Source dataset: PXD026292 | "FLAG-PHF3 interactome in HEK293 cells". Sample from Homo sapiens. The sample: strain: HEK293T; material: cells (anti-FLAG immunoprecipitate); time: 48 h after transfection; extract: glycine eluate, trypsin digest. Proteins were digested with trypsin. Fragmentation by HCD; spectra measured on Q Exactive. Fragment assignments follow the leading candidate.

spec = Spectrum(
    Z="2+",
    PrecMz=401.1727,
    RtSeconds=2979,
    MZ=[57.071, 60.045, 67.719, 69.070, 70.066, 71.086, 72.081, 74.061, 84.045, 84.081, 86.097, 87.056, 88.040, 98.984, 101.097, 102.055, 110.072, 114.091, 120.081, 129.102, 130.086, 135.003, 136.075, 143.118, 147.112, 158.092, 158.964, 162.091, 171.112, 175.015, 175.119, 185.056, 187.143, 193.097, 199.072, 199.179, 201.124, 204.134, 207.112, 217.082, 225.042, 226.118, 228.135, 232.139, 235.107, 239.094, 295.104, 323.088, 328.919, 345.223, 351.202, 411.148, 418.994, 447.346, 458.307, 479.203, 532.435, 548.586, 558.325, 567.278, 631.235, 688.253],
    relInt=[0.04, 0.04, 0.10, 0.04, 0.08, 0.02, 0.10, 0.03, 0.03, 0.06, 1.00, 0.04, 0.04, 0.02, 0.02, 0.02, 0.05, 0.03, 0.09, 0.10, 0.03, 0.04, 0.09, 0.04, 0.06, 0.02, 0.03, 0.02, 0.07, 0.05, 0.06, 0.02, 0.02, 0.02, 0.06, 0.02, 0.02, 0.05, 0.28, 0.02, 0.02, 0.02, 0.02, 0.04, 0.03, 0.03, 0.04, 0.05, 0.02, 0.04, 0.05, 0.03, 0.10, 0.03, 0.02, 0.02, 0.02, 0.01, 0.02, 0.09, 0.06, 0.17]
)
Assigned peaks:
60.045	imm S
86.097	imm L/I
136.075	imm Y
143.118	a2+
158.092	y1-NH3+
171.112	b2+
175.119	y1+
228.135	b3+
411.148	y3+
631.235	y5+
688.253	y6+
ID: IGGYSC[+45.9877]R
Estimated confidence: 0.98
Modifications: methylthio (MMTS) blocking on C6
Molecular formula: C32H52N10O10S2
Theoretical neutral mass: 800.3309 Da
Bond coverage: 5 of 6
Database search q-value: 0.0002
From protein: Neurogenic locus notch homolog protein 2 (NOTCH2, Q04721)
Protein positions: 1245-1251
Observed mass: 800.331 Da
Residues the ladder does not order: S5-C6